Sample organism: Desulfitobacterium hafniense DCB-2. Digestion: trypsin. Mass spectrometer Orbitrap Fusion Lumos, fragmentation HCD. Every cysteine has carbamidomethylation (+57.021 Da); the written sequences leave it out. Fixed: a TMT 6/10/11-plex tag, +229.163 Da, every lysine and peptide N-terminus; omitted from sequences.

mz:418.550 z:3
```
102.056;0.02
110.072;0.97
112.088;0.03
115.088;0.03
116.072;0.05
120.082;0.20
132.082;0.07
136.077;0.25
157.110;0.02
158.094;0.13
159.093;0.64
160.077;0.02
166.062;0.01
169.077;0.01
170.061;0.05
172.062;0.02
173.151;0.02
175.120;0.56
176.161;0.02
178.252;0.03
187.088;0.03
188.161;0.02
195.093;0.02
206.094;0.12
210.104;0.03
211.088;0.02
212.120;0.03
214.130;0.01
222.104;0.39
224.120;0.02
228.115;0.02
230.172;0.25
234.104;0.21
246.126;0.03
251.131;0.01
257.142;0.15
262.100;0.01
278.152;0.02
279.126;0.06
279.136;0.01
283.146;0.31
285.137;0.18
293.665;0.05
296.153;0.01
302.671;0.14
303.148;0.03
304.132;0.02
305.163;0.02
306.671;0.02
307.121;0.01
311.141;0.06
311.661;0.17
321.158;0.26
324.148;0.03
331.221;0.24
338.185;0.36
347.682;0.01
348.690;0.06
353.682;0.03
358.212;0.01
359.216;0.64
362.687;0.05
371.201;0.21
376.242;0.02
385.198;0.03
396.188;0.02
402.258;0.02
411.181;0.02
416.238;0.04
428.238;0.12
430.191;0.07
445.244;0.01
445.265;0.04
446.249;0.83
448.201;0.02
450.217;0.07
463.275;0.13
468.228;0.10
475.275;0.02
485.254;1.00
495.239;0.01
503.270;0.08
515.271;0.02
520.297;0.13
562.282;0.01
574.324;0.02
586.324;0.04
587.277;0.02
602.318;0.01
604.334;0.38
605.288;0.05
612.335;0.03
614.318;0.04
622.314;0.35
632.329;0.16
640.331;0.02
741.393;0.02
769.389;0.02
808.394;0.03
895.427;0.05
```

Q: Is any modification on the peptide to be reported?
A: No, there is none to report.

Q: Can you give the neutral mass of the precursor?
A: The m/z less the proton mass (1.00728), all multiplied by 3, is 1252.628 Da.

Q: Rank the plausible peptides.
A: ESWHFYR (99%)

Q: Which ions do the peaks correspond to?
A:
- immonium E, 102.056
- immonium H, 110.072
- immonium R-NH3, 112.088
- immonium F, 120.082
- immonium Y, 136.077
- y1-H2O, 157.110
- y1-NH3, 158.094
- immonium W, 159.093
- y1, 175.120
- cleaved tag, 230.172
- int. HF-CO, 257.142
- int. FY-CO, 283.146
- int. HF, 285.137
- int. WH-CO, 296.153
- y4-NH3^2, 303.148
- int. FY, 311.141
- y4^2, 311.661
- y2-NH3, 321.158
- int. WH, 324.148
- a1, 331.221
- y2, 338.185
- b1, 359.216
- b4^2, 385.198
- y5-NH3^2, 396.188
- int. SWH, 411.181
- b2-H2O, 428.238
- b2, 446.249
- int. HFY, 448.201
- y3-NH3, 468.228
- y3, 485.254
- a3, 604.334
- y4-NH3, 605.288
- b3-H2O, 614.318
- y4, 622.314
- b3, 632.329
- a4, 741.393
- b4, 769.389
- y5, 808.394
- y6, 895.427

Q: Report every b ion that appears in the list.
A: b1, b2, b3 and b4.